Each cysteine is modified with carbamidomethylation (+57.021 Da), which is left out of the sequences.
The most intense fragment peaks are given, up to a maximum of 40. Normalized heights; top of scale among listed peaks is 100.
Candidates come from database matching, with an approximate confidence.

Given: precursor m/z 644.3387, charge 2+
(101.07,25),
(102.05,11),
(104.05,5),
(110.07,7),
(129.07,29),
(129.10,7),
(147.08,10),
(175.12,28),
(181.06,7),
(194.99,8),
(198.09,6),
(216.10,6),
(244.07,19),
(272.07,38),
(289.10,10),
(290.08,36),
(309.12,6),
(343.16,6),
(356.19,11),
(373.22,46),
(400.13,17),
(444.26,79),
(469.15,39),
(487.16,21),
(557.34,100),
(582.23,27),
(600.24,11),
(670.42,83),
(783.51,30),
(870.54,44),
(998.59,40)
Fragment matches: 175.12 (y1 +R), 373.22 (y3 +PT), 444.26 (y4 +A), 557.34 (y5 +L), 670.42 (y6 +I), 783.51 (y7 +L), 870.54 (y8 +S), 998.59 (y9 +Q), 290.08 (b2 +EC), 356.19 (y3-17), 272.07 (b2-18), 400.13 (b3-18), 487.16 (b4-18), 600.24 (b5-18), 102.05 (a1), 289.10 (int CQ), 101.07 (imm. Q)
Interpretation: ECQSLILAPTR (confident)
Cleavages seen: 8 of 10 | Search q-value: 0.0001 | Protein match: RNA helicase (THAPSDRAFT_9716, B8CC33)

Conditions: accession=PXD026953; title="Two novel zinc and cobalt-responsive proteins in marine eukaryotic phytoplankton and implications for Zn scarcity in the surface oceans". The sample: organism: Thalassiosira pseudonana; strain: CCMP1335; material: whole cells; treatment: zinc added (no cobalt); time: log phase; medium: EDTA-buffered trace metal seawater medium. For digestion, trypsin was used. Instrument = Q Exactive.